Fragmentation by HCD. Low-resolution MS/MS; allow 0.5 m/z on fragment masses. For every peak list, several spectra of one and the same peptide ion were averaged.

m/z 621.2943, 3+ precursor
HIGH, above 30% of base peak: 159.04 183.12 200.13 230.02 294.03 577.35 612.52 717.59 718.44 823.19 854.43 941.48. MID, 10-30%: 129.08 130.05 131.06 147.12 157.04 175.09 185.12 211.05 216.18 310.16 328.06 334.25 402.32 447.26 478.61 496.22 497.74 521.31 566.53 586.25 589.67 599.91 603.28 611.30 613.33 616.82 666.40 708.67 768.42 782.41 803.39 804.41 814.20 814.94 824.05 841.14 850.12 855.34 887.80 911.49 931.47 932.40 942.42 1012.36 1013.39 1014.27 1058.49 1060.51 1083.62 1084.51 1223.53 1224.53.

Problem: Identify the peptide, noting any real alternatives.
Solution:
#1 AQQTPLYEQHTLC(+45.99)GAR, probability 0.99

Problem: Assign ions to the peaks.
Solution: y1+ 175.09; b2-NH3+ 183.12; b2+ 200.13; b3-H2O+ 310.16; b3+ 328.06; b9-H2O++ 521.31; y10++ 612.52; y6+ 666.40; y12++ 717.59; y7+ 803.39; y8+ or b8+ 931.47; y9+ 1060.51; y10+ 1223.53; y10+ 13C 1224.53